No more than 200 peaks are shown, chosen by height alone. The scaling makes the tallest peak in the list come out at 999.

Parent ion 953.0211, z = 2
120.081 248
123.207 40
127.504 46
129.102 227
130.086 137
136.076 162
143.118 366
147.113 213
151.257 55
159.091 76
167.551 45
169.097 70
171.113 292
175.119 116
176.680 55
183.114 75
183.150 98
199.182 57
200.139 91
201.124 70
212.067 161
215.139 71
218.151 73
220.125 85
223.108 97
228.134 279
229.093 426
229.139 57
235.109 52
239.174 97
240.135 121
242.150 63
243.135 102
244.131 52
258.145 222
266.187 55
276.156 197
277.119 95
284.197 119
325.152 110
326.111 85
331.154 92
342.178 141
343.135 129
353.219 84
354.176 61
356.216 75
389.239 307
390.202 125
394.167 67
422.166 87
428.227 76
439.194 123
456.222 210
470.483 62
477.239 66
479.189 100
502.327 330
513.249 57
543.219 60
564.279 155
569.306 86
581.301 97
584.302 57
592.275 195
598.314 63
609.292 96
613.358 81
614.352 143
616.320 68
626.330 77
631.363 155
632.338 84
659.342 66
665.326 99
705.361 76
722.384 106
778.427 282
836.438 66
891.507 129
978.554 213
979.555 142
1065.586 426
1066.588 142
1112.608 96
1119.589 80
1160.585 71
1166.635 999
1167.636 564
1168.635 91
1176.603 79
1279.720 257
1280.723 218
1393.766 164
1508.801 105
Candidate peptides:
1) GILNNNITSSLFELLEK, almost certain, 99%
Modified residues: none
Calculated mass: 1904.0255 Da
Mass error: +1.1 ppm
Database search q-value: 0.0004
Stretches of unproven order: G1-I2
Interpreted peaks: 1166.635 (y10) | 1167.636 (y10 iso1) | 229.093 (internal NN) | 1065.586 (y9) | 143.118 (a2) | 502.327 (y4) | 389.239 (y3) | 171.113 (b2) | 778.427 (y6) | 228.134 (internal LN) | 1279.720 (y11) | 120.081 (imm(F)) | 129.102 (y1-18) | 258.145 (y2-18) | 1280.723 (y11 iso1) | 978.554 (y8) | 147.113 (y1) | 456.222 (internal LNNN) | 276.156 (y2) | 1393.766 (y12) | 631.363 (y5) | 614.352 (y5-17) | 979.555 (y8 iso1) | 1066.588 (y9 iso1) | 342.178 (internal LNN) | 130.086 (y1-17) | 891.507 (y7) | 343.135 (internal NNN) | 390.202 (internal LFE) | 284.197 (b3) | 722.384 (b7-17) | 243.135 (internal EL) | 609.292 (b6-17) | 277.119 (internal FE) | 200.139 (internal LN-28) | 1168.635 (y10 iso2) | 613.358 (y5-18) | 626.330 (b6) | 183.114 (internal SL-18) | 356.216 (internal ELL) | 215.139 (internal IT) | 201.124 (internal SL) | 477.239 (internal SLFE) | 229.139 (internal LN iso1) | 266.187 (b3-18)

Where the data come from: Sample details: organism: Clostridium kluyveri-dominated enrichment culture; material: cell pellet; medium: mineral medium. The protein sample was treated with trypsin for digestion. Mass spectrometer Q Exactive, fragmentation HCD.